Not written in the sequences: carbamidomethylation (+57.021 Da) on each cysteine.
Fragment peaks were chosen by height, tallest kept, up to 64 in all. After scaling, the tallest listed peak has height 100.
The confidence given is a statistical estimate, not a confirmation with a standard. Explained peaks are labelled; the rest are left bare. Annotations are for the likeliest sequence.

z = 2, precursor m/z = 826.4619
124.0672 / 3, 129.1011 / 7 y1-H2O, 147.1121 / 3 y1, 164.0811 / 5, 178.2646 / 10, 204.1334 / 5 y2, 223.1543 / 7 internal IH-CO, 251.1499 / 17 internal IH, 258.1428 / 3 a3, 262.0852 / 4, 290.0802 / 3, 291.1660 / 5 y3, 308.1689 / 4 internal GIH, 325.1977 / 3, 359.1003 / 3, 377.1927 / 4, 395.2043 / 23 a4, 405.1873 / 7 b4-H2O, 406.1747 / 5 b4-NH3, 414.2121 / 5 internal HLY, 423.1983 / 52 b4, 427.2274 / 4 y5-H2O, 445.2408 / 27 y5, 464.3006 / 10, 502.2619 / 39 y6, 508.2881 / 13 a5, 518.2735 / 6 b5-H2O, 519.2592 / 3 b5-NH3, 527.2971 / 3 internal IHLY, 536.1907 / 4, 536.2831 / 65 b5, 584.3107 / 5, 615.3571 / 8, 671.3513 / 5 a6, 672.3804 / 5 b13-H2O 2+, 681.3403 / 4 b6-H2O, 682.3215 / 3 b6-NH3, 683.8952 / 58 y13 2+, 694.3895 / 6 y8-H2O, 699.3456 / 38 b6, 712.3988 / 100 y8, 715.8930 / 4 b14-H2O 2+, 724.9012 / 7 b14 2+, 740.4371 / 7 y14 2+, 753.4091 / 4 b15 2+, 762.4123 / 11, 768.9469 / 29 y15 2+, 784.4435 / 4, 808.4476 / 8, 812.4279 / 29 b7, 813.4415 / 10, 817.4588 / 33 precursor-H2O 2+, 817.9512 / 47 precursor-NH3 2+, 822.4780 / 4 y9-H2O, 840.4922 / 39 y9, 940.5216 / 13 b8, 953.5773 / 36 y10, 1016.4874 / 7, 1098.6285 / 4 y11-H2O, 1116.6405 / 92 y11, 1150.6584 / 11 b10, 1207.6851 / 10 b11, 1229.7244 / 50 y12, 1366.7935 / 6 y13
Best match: N[Deamidated]GIHLYLKPLGPGSGK
Confidence in the match: 99%
Chemical formula: C76H122N20O21; Theoretical neutral mass: 1650.9093 Da; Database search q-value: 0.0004; Source protein: Cytochrome P450 4B1 (Cyp4b1, Q64462); Protein's organism: Mus musculus; Measured neutral mass: 1650.909 Da; Order not fixed by the main ion series: P9-L10, P12-G13

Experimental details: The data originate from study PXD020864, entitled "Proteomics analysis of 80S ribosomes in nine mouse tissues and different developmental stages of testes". Origin (species): Mus musculus. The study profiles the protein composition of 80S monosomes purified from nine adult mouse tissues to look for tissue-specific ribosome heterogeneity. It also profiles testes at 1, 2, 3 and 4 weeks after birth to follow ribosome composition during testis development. Experimental condition: material: kidney; time: adult; extract: 80S ribosome (monosome) proteins. Peptides were produced with trypsin as the protease. Instrument and fragmentation method: Orbitrap Fusion Lumos, HCD.